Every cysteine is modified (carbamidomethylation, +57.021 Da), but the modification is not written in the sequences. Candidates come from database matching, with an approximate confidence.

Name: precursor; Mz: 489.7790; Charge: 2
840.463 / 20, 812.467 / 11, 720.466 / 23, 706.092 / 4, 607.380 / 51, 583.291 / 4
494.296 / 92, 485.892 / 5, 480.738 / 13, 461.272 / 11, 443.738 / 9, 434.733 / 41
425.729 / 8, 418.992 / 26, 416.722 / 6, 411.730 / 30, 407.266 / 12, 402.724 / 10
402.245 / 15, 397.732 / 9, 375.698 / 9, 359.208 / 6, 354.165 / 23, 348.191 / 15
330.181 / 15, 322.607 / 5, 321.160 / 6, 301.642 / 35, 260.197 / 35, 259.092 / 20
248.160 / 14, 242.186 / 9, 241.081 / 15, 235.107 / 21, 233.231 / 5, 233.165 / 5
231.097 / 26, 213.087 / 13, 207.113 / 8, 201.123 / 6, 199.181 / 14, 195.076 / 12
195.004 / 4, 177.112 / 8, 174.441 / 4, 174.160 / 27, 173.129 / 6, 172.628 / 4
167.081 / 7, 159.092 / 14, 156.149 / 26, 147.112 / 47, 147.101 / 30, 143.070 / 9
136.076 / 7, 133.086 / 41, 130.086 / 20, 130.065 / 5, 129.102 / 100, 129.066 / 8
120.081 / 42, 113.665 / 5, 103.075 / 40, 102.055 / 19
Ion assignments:
147.112,y1
260.197,y2
407.266,y3
494.296,y4
607.380,y5
720.466,y6
259.092,b2
129.102,y1-H2O
130.086,y1-NH3
242.186,y2-H2O
241.081,b2-H2O
354.165,b3-H2O
102.055,a1
231.097,a2
330.181,int. LSF-H2O
348.191,int. LSF
461.272,int. LLSF
120.081,imm F
Possible peptides:
  EELLSFIK (confident, 99%)
Molecular formula: C46H75N9O14 | Monoisotopic mass: 977.5433 Da | Explained intensity: 48% | Backbone bonds with an ion: 6 of 7 | From protein: Protein disulfide-isomerase (p4hb.S, Q7SY98) | Measured neutral mass: 977.543 Da | Residues whose order the peaks leave open: none

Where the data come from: The sample is from Xenopus laevis. Conditions of this sample: material: calvaria bone (frontoparietal); time: stage NF60 (metamorphic tadpole). The digestion used trypsin. Spectra were acquired on Q Exactive HF-X. Where isotope peaks gave a fragment's charge, it was converted to its singly charged m/z.